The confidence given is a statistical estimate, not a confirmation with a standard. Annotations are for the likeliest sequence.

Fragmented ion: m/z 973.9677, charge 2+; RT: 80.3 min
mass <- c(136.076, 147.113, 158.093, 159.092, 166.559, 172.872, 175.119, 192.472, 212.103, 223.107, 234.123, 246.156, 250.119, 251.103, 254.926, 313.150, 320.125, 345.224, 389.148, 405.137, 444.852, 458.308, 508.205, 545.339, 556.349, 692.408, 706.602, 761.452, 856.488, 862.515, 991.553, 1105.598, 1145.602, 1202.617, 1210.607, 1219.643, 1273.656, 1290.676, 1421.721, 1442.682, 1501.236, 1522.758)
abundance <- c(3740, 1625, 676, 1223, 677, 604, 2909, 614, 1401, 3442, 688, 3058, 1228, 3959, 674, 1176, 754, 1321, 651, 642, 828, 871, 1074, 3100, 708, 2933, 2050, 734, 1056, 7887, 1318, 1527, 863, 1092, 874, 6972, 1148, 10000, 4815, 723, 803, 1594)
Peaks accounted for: 175.119 is y(1) +R, 246.156 is y(2) +A, 345.224 is y(3) +V, 458.308 is y(4) +L, 545.339 is y(5) +S, 692.408 is y(6) +F, 862.515 is y(8) +GL, 991.553 is y(9) +E, 1105.598 is y(10) +N, 1219.643 is y(11) +N, 1290.676 is y(12) +A, 1421.721 is y(13) +M, 1522.758 is y(14) +T, 251.103 is b(2) +SY, 158.093 is y(1)-NH3, 1202.617 is y(11)-NH3, 1273.656 is y(12)-NH3, 320.125 is b(3)-H2O, 508.205 is b(5)-H2O, 223.107 is a(2), 136.076 is immonium Y
Suggested sequence: SYSSTMANNEGLFSLVAR - 99%
Modifications: none
Mass error: +0.2 ppm
Measured neutral mass: 1945.921 Da
Order taken from the database: S1-Y2, G11-L12

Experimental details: Sample species: Homo sapiens. Recorded for this sample: strain: primary adipose-derived stem cells; medium: StemPro E8 serum- and albumin-free medium; time: 24 h preconditioning; method: nanoUPLC C18 reversed phase, Q Exactive Plus, positive mode, label-free. Fragmentation = HCD.